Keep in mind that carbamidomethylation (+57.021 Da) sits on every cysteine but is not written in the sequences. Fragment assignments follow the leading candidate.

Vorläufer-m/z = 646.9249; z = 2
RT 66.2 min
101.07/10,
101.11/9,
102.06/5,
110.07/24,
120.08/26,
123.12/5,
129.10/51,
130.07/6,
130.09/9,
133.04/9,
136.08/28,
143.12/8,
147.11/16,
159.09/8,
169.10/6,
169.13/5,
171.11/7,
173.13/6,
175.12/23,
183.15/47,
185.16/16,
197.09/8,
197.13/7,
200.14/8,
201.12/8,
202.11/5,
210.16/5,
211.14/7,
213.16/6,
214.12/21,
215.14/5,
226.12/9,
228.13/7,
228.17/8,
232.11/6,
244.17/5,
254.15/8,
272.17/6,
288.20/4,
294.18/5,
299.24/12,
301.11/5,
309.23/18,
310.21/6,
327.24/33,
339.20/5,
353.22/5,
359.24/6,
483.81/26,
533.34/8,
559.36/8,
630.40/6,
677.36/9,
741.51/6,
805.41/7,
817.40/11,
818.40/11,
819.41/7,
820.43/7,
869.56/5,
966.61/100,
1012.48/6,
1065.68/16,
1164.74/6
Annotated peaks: Q immonium = 101.07 | a1 = 101.11 | y1 = 175.12 | b2-H2O = 210.16 | b2-NH3 = 211.14 | b2 = 228.17 | y2 = 288.20 | a3 = 299.24 | b3-H2O = 309.23 | b3-NH3 = 310.21 | b3 = 327.24 | int(PQL) = 339.20 | y8^2 = 483.81 | y9^2 = 533.34 | y7 = 869.56 | y8 = 966.61 | y9 = 1065.68 | y10 = 1164.74
Possible peptides:
1. KVVPQLVQILR [0.99]
Mods: none; Molecular formula: C60H109N17O14; Theoretical neutral mass: 1291.8340 Da; Precursor error: +1.0 ppm; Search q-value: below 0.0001; Taxon: Mus musculus

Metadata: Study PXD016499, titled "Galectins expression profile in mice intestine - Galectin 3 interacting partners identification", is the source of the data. The sample was obtained from Mus musculus. Experimental condition: strain: C57BL/6; material: jejunum enterocytes. Digestion protease: trypsin. Note that fragmentation was by HCD.